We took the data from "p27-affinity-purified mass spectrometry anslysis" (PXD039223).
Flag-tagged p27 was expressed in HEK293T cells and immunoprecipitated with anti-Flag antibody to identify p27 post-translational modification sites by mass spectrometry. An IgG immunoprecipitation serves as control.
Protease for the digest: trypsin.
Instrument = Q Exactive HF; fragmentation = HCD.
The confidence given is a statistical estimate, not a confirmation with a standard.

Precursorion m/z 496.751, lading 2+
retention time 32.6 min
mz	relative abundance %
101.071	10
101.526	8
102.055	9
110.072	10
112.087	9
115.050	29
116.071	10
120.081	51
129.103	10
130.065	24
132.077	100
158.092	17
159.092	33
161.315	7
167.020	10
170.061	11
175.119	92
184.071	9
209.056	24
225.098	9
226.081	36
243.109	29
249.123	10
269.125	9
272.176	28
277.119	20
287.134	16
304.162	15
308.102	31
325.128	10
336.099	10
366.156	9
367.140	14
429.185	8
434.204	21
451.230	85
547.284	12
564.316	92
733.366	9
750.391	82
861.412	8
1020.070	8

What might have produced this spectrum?
NQWIFER (prob. 99%)

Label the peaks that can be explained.
175.119 -> y1 | 304.162 -> y2 | 451.230 -> y3 | 564.316 -> y4 | 750.391 -> y5 | 243.109 -> b2 | 429.185 -> b3 | 158.092 -> y1-NH3 | 287.134 -> y2-NH3 | 434.204 -> y3-NH3 | 547.284 -> y4-NH3 | 733.366 -> y5-NH3 | 225.098 -> b2-H2O | 226.081 -> b2-NH3 | 249.123 -> FE-CO internal | 277.119 -> FE internal | 101.071 -> immonium Q | 102.055 -> immonium E | 112.087 -> immonium R-NH3 | 120.081 -> immonium F | 159.092 -> immonium W

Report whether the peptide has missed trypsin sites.
It has none.

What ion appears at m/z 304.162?
The m/z 304.162 peak is y2, meaning the last 2 residues (ER), charge 1+.